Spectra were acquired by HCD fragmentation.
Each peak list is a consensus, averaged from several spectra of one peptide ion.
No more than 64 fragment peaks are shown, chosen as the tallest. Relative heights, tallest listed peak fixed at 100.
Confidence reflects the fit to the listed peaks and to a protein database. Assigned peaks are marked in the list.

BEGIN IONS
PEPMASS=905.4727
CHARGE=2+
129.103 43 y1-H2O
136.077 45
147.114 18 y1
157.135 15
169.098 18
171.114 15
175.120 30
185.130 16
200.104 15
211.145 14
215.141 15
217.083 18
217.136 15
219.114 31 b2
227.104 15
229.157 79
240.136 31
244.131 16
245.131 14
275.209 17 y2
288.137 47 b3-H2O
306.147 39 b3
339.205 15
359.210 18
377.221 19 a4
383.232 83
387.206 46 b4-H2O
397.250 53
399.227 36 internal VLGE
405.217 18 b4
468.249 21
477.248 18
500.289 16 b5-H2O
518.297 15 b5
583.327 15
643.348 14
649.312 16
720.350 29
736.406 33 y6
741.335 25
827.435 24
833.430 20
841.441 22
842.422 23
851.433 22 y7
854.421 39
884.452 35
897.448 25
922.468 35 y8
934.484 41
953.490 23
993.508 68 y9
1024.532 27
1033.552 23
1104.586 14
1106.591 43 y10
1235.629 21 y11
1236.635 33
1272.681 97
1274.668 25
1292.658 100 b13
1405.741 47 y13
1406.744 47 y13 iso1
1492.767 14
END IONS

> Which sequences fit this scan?
1. FASVLGEIAADFAQDKK (almost certain)

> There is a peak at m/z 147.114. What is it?
m/z 147.114 is y1: the last residue (K), charge 1+.

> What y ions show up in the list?
y1, y2, y6, y7, y8, y9, y10, y11 and y13.

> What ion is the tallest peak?
m/z 1292.658 is due to b13, that is, the first 13 residues (FASVLGEIAADFA), charge 1+.

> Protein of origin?
N-methyl-L-tryptophan oxidase (solA, P40874), residues 342 to 358.